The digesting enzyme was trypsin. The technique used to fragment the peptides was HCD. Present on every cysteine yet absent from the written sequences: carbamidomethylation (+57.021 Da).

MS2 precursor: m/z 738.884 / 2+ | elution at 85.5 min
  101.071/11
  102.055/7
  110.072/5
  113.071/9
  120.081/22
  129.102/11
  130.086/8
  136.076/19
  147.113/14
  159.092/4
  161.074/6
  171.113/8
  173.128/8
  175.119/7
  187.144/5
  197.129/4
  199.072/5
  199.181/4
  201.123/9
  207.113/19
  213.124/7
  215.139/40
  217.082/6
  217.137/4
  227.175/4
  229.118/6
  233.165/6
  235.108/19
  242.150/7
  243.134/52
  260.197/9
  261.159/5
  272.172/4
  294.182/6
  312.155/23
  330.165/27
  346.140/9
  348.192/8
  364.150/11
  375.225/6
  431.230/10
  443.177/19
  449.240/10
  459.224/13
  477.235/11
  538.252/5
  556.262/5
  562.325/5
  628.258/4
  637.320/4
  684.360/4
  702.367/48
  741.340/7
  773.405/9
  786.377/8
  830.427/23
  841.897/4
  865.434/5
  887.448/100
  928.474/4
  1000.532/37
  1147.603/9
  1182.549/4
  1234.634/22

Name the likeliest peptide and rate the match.
IQ(+0.98)SFLGGAPTEDLK
How sure: 99%
Next best: nothing close

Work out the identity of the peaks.
102.055 [imm(E)], 120.081 [imm(F)], 129.102 [y1-H2O], 130.086 [y1-NH3], 147.113 [y1], 171.113 [internal LG], 199.072 [internal Q(+0.98)S-H2O], 201.123 [internal DL-CO], 207.113 [internal SF-CO], 215.139 [a2], 217.082 [internal Q(+0.98)S], 229.118 [internal DL], 233.165 [internal FL-CO], 235.108 [internal SF], 243.134 [b2], 260.197 [y2], 261.159 [internal FL], 312.155 [b3-H2O], 330.165 [b3], 346.140 [internal Q(+0.98)SF-H2O], 348.192 [internal SFL], 364.150 [internal Q(+0.98)SF], 375.225 [y3], 443.177 [internal PTED], 449.240 [a4], 459.224 [b4-H2O], 477.235 [b4], 556.262 [internal PTEDL], 684.360 [y6-H2O], 702.367 [y6], 773.405 [y7], 830.427 [y8], 887.448 [y9], 1000.532 [y10], 1147.603 [y11], 1234.634 [y12]